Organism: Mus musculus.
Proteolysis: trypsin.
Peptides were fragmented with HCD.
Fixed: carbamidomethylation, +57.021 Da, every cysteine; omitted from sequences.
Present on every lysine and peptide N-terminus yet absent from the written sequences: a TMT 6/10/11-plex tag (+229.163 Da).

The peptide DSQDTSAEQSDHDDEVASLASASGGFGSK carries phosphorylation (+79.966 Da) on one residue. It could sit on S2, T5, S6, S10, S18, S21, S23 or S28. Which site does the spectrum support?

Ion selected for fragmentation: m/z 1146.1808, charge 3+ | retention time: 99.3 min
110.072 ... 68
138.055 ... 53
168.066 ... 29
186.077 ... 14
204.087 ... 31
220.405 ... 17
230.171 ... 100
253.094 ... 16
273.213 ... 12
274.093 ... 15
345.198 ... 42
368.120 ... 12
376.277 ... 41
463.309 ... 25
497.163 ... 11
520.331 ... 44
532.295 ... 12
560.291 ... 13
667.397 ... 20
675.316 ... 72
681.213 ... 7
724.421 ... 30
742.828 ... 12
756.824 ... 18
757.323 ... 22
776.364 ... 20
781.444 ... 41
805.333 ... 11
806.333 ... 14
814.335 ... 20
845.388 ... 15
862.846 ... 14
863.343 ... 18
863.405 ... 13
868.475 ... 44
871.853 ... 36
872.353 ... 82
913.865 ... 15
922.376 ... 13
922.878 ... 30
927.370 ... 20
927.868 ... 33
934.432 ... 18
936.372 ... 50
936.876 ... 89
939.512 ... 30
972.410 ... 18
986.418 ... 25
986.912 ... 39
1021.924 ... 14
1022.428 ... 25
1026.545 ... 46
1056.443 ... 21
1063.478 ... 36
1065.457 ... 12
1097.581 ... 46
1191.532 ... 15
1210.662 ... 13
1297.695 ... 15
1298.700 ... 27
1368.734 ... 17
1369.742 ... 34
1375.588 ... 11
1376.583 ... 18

The observation of b7 at 934.432, b8 at 1063.478 and b9 at 1191.532 is consistent with S10 and inconsistent with S6. Take b5 at 776.364, b7 at 934.432 and b8 at 1063.478: this evidence fits S10 and not T5. b4 at 675.316, b5 at 776.364 and b8 at 1063.478 will fit S10 but will not fit S2. Modified at S10: DSQDTSAEQS(ph)DHDDEVASLASASGGFGSK.

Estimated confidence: confident, 99%
Peak identities: {"110.072": "Imm-H", "230.171": "cleaved tag", "253.094": "internal DH", "345.198": "b1", "368.120": "internal DHD", "376.277": "y1", "463.309": "y2", "497.163": "internal HDDE", "520.331": "y3", "532.295": "a3", "560.291": "b3", "667.397": "y4", "675.316": "b4", "724.421": "y5", "756.824": "b12-H3PO4++", "757.323": "b12-H3PO4++ iso1", "776.364": "b5", "781.444": "y6", "814.335": "b13-H3PO4++", "845.388": "b6-H2O", "863.405": "b6", "868.475": "y7", "871.853": "b14-H3PO4++", "934.432": "b7", "936.372": "b15-H3PO4++", "936.876": "b15-H3PO4++ iso1", "939.512": "y8", "1026.545": "y9", "1063.478": "b8", "1097.581": "y10", "1191.532": "b9", "1210.662": "y11", "1297.695": "y12", "1368.734": "y13", "1375.588": "b11-H3PO4"}